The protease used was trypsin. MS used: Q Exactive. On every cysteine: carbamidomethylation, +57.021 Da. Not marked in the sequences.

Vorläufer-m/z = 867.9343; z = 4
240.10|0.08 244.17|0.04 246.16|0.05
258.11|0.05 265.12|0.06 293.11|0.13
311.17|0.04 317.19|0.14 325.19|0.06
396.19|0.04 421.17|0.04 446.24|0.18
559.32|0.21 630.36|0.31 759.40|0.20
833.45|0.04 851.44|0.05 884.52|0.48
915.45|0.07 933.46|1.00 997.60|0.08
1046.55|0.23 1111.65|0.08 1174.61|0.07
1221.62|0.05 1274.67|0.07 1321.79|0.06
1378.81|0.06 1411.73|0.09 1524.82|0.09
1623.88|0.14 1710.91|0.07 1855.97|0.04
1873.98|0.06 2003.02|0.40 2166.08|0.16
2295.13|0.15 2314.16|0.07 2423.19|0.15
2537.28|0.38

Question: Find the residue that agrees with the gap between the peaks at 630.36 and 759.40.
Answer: The observed gap, 129.04, agrees with the residue mass of glutamate (E), 129.04.

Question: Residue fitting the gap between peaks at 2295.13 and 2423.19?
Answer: Between the peaks lies a gap of 128.06, matching glutamine (Q), for which the residue mass is 128.06.

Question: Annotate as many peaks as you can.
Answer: 246.16 [y2], 317.19 [y3], 446.24 [y4], 559.32 [y5], 630.36 [y6], 759.40 [y7], 933.46 [y9], 1046.55 [y10], 1174.61 [y11], 1274.67 [b12], 1411.73 [b13], 1524.82 [b14], 1623.88 [b15], 1710.91 [b16], 1873.98 [b17], 2003.02 [b18], 2166.08 [b19], 2295.13 [b20], 2423.19 [b21], 915.45 [b8-NH3], 1855.97 [b17-H2O], 240.10 [EQ-H2O internal], 258.11 [EQ internal], 265.12 [YE-CO internal], 293.11 [YE internal], 421.17 [YEQ internal]

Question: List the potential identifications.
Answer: KKADVNEFSGVVHLVSYEYEQISSEALEAAR
Confidence: high
Close rivals: n/a

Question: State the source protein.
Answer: 60S ribosomal protein L10, putative (PF3D7_1414300, Q8ILV2), residues 39 to 69.

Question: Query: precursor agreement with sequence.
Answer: Using the theoretical m/z of 867.9375, one obtains an error of -3.7 ppm.